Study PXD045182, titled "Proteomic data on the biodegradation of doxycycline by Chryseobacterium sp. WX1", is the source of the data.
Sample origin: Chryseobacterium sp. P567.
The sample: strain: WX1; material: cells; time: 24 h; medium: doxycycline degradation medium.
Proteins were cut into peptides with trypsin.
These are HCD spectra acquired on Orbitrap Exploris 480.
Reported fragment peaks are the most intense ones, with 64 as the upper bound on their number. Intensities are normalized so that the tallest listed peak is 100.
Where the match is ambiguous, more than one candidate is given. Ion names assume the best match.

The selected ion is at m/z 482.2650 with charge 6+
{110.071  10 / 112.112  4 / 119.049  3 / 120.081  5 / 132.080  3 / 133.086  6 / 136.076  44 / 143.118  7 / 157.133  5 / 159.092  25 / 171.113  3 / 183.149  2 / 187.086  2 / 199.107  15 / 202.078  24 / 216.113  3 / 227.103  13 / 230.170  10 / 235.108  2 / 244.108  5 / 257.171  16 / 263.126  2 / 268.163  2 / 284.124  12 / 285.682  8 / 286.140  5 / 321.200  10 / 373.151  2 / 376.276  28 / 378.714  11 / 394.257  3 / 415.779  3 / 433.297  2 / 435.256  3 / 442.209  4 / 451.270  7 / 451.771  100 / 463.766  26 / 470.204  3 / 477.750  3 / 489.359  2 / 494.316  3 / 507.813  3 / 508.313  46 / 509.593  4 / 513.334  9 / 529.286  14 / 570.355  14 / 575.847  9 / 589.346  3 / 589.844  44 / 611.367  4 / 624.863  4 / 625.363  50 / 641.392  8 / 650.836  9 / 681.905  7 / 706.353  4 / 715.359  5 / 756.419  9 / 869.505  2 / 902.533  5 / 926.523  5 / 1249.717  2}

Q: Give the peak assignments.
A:
376.276,y1 +K[TMT6plex]
513.334,y2 +H
257.171,y2++
570.355,y3 +G
285.682,y3++
641.392,y4 +A
321.200,y4++
756.419,y5 +D
378.714,y5++
869.505,y6 +L
435.256,y6++
926.523,y7 +G
463.766,y7++
529.286,y8++ +M
650.836,y10++ +GW
715.359,y11++ +E
509.593,y12+++ +P
394.257,b3++ +[TMT6plex]-K[TMT6plex]EA
902.533,b4 +D
451.771,b4++
508.313,b5++ +I
589.844,b6++ +Y
1249.717,b7 +A
625.363,b7++
681.905,b8++ +I
706.353,y11-H2O++
143.118,GL-CO internal
171.113,GL internal
199.107,PE-CO internal
216.113,GW-CO internal
227.103,PE internal
235.108,YA internal
244.108,GW internal
284.124,PEG internal
286.140,GLD internal
373.151,EGW internal
470.204,PEGW internal
110.071,imm(H)
136.076,imm(Y)
159.092,imm(W)
230.170,intact tag

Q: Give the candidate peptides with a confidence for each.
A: [TMT6plex]-K[TMT6plex]EADIYAIPEGWMGLDAGHK[TMT6plex]
Reliability: 0.99

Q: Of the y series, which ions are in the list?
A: y1, y2, y3, y4, y5, y6, y7, y8, y10, y11 and y12.